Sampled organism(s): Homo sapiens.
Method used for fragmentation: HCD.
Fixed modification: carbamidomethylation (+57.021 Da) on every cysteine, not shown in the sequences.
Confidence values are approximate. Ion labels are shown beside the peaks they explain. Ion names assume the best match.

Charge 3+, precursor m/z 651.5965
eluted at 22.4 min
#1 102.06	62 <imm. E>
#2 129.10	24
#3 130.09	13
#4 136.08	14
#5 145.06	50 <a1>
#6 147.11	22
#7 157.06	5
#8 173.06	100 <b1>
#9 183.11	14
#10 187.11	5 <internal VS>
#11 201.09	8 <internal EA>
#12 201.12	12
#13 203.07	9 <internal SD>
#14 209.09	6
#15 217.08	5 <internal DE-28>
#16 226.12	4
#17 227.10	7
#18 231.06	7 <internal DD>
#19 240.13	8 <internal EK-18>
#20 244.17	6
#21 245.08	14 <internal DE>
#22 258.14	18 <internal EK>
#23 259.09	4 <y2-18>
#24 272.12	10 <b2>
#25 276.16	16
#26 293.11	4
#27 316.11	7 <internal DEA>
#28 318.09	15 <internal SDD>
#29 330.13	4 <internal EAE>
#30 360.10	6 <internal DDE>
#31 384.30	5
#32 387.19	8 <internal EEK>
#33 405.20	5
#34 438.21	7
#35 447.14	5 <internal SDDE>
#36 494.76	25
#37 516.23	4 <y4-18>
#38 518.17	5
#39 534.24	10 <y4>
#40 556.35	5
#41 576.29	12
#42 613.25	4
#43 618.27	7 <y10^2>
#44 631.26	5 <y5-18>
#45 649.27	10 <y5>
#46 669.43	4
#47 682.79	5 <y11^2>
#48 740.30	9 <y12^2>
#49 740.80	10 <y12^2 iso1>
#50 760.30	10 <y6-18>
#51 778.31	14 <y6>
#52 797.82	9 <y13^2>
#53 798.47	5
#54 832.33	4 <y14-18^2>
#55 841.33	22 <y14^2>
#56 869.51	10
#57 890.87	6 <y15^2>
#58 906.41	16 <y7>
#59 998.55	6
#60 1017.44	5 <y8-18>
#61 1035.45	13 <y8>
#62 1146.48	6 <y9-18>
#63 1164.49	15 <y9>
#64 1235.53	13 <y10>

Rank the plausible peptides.
(carb)-EVSDDEAEEKEDKEEE (95%)

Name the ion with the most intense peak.
The ion b1 gives the peak at m/z 173.06; it corresponds to the first residue (E), charge 1+.

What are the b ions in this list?
b1 and b2.

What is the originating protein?
Heat shock protein HSP 90-alpha (HSP90AA1, P07900), residues 229 to 244.

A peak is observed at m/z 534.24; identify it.
It is y4 at m/z 534.24: the last 4 residues (KEEE), charge 1+.